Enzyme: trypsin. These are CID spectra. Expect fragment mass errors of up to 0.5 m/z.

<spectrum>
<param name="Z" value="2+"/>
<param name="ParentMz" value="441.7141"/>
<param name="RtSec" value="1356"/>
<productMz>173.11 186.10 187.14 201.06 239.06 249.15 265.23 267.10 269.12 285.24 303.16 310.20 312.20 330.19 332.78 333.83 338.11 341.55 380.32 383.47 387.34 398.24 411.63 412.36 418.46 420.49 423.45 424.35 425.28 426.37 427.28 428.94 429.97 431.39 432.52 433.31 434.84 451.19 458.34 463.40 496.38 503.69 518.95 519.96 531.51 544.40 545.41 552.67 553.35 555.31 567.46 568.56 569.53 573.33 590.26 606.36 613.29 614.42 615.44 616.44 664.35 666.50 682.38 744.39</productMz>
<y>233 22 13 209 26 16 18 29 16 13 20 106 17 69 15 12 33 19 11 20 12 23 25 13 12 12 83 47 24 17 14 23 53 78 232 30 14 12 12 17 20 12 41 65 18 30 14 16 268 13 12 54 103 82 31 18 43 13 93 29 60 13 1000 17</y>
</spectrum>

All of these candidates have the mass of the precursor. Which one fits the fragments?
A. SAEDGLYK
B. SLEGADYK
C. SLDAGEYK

Chosen: B (SLEGADYK).

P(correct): 99%
Fragment matches:
682.38 y6
553.35 y5
173.11 a2
432.52 parent-H2O++
201.06 b2
310.20 y2
573.33 b6
330.19 b3
664.35 y6-H2O
425.28 y3
398.24 y7++